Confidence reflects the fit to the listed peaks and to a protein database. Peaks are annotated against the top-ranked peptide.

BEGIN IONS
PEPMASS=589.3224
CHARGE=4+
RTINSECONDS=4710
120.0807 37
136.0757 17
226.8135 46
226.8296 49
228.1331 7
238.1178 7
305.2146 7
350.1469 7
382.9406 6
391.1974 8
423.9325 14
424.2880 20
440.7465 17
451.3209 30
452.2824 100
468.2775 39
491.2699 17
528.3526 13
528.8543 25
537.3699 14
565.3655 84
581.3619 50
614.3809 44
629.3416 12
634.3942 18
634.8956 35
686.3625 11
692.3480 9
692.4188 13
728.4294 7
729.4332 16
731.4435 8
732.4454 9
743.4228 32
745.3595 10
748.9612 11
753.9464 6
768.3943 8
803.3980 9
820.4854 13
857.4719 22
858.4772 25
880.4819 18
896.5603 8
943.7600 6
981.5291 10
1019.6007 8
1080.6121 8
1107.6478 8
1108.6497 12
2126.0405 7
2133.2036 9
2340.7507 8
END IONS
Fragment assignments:
451.3209 → y1 +K[TMTpro]
614.3809 → y2 +Y
743.4228 → y3 +E
880.4819 → y4 +H
440.7465 → y4^2
981.5291 → y5 +T
491.2699 → y5^2
629.3416 → y7^2 +LY
686.3625 → y8^2 +N
452.2824 → b1 +[TMTpro]-F
565.3655 → b2 +I
820.4854 → b5 +PSA
731.4435 → b4-18
424.2880 → a1
537.3699 → a2
228.1331 → NL internal
391.1974 → YNL internal
120.0807 → imm(F)
136.0757 → imm(Y)
305.2146 → tag ion
Candidate sequences:
- [TMTpro]-FIPSAYNLYTHEYK[TMTpro] - firm
Elemental formula: C100[13C]14H166N20[15N]4O29 | Theoretical neutral mass: 2353.2604 Da | Share of listed intensity explained: 49% | Backbone bonds with an ion: 10 of 13 | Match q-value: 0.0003 | Order not shown by the fragments: P3-A5, L8-Y9

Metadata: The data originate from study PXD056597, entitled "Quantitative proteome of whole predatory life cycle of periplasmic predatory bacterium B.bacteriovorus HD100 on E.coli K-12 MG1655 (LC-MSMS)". This one is from Bdellovibrio bacteriovorus HD100. The sample: strain: HD100 and K-12 MG1655; material: cell pellet; genotype: wild type; medium: Ca/HEPES buffer. Digested with trypsin. The measurements were made on Orbitrap Fusion Lumos.